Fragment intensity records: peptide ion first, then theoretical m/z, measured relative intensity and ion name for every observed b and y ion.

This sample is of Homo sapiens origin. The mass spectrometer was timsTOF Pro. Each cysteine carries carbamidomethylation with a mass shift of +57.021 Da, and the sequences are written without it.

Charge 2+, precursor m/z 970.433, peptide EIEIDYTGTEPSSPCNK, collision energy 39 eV
372.177 524 b3
485.261 999 b4
518.239 731 y4
600.288 512 b5
605.271 110 y5
763.351 439 b6
789.356 585 y7
864.399 865 b7
1019.446 366 y9
1076.468 402 y10
1151.510 305 b10
1177.515 512 y11
1335.595 487 b12
1340.579 134 y12
1455.606 244 y13
1568.690 305 y14

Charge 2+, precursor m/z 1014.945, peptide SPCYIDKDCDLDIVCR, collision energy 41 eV
434.218 456 y3
508.186 579 b4
547.302 999 y4
621.270 641 b5
775.413 271 y6
979.419 432 b8
1139.450 247 b9
1254.477 111 b10
1293.593 358 y10
1482.588 271 b12

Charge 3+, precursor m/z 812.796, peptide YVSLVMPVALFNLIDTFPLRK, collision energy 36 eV
263.139 856 b2
350.171 454 b3
416.298 389 y3
463.255 285 b4
513.351 532 y4
562.324 389 b5
774.451 285 y13++
823.985 428 y14++
872.511 999 y15++
876.494 234 y7
938.032 714 y16++
960.522 272 b9
987.566 610 y17++
989.578 726 y8
1087.624 636 y19++
1102.662 260 y9
1216.705 791 y10
1363.773 558 y11
1476.857 260 y12
1547.894 363 y13
1646.963 117 y14

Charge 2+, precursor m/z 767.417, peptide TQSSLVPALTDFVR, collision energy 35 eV
317.146 174 b3
421.256 104 y3
517.262 382 b5
536.283 165 y4
616.330 539 b6
637.330 374 y5
750.414 513 y6
784.420 417 b8
897.504 87 b9
918.504 999 y8
1017.573 174 y9
1130.657 443 y10
1217.689 87 y11
1304.721 165 y12

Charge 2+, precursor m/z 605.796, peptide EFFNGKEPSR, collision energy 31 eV
277.118 247 b2
359.204 882 y3
424.187 189 b3
488.246 456 y4
538.230 247 b4
595.251 121 b5
616.341 228 y5
673.363 592 y6
723.346 44 b6
787.406 999 y7
852.389 301 b7
934.474 306 y8

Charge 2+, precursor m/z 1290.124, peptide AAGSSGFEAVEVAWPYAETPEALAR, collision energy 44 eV
430.277 533 y4
656.373 716 y6
707.299 150 b8
757.420 333 y7
877.405 566 b10
957.500 333 y9
1006.448 733 b11
1105.516 533 b12
1176.553 616 b13
1217.616 982 y11
1362.632 516 b14
1403.695 200 y12
1474.733 999 y13

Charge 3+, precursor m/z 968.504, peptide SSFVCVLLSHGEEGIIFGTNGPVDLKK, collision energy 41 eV
322.140 699 b3
421.208 337 b4
514.790 475 y10++
581.239 337 b5
588.325 250 y11++
644.867 475 y12++
658.819 350 b12++
680.307 624 b6
699.440 275 y6
729.919 487 y14++
751.851 999 b14++
756.461 112 y7
808.393 300 b15++
864.935 524 b16++
870.504 137 y8
956.002 674 y18++
971.552 587 y9
999.518 812 y19++
1028.573 674 y10
1056.060 762 y20++
1112.602 624 y21++
1162.136 225 y22++
1175.642 562 y11
1242.152 549 y23++
1258.610 861 b24++
1288.726 387 y12
1445.673 674 b13
1587.874 112 y15

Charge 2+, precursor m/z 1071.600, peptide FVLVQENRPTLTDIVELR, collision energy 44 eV
288.203 145 y2
516.314 411 y4
587.355 242 b5
629.398 999 y5
1513.801 395 b13

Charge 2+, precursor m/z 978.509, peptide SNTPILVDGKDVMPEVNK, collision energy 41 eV
513.267 601 b5
586.320 420 y5
626.351 636 b6
717.360 443 y6
725.419 999 b7
840.446 760 b8
931.455 148 y8
1116.572 204 y10
1140.589 647 b11
1231.599 227 y11
1239.658 114 b12
1330.667 477 y12
1370.698 216 b13

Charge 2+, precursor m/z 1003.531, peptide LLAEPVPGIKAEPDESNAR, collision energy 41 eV
427.255 510 b4
623.376 999 b6
988.433 224 y9
1116.528 367 y10
1383.686 184 y13